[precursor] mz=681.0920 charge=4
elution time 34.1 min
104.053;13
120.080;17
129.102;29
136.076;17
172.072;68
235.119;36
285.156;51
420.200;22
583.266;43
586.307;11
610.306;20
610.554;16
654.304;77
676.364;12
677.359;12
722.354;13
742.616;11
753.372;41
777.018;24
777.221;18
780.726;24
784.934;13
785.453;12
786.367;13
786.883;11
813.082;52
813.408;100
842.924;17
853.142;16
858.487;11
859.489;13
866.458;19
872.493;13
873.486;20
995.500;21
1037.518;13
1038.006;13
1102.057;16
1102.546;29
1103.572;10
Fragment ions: 420.200: y4 | 583.266: y5 +Y | 654.304: y6 +A | 753.372: y7 +V | 866.458: y8 +L | 995.500: y9 +E | 1037.518: y18++ | 1102.057: y19++ +E | 780.726: y20+++ +H | 813.082: y21+++ +P | 172.072: b2 +NG | 285.156: b3 +I | 235.119: int(PH) | 104.053: immonium M | 136.076: immonium Y
Interpretation: NGIPHEGMYTKQELKELVAYCAAR [90%]
Elemental formula: C119H189N33O36S2 | Explained intensity: 52% | Bonds covered: 11 of 23 | Protein: beta-N-acetylhexosaminidase (Amuc_2019, B2UP58) | Residues: 190-213 | Protein's organism: Akkermansia muciniphila

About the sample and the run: Biological source: Akkermansia muciniphila ATCC BAA-835. Sample details: strain: MucT (ATCC BAA-835); material: cells; medium: basal medium; treatment: vehicle control; time: 12 h. The protease here was trypsin. Spectra were recorded on Orbitrap Exploris 480 using HCD fragmentation.